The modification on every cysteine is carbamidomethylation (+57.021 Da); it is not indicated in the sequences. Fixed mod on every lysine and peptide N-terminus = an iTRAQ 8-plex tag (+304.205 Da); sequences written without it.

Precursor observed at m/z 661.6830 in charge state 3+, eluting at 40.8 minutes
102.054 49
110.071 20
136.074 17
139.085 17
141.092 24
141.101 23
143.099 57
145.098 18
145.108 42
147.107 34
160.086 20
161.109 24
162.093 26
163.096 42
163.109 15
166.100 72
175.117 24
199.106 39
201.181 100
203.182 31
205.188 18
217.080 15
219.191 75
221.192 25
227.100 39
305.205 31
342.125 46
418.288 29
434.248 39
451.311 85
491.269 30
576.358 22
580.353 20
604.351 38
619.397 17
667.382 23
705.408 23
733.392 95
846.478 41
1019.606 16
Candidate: EGLELPEDESEK (99%)
Modified residues: only the fixed ones
Elemental formula: C71[13C]14H139N19[15N]2O32
Error: -1.7 ppm
Explained intensity: 36%
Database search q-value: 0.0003
Source protein: Heat shock protein 83 (Hsp83, P02828)
Location: 532-543
Organism: Drosophila melanogaster
Measured neutral mass: 1982.027 Da
Ions assigned:
m/z 102.054: imm E
m/z 305.205: cleaved tag
m/z 342.125: int. PED
m/z 434.248: b1
m/z 451.311: y1
m/z 491.269: b2
m/z 576.358: a3
m/z 580.353: y2
m/z 604.351: b3
m/z 667.382: y3
m/z 733.392: b4
m/z 846.478: b5

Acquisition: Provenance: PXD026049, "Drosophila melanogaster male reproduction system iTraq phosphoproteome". The sample derives from Drosophila melanogaster. The study asks how Wolbachia (wMel) infection changes the phosphoproteome of the male reproductive system of Drosophila melanogaster, in relation to spermatogenesis. Male reproductive systems from Wolbachia-infected flies and uninfected (Wolbachia-free) flies were compared in three biological replicates each using iTRAQ labelling and phosphopeptide enrichment. Sample conditions: material: male reproductive system (testis, accessory gland, ejaculatory duct, ejaculatory bulb); extract: TiO2 phosphopeptide enrichment; mixed conditions: Wolbachia wMel-infected and uninfected males, 3 replicates each. The digest was prepared with trypsin. Instrument used: Q Exactive HF. Fragmentation used: HCD.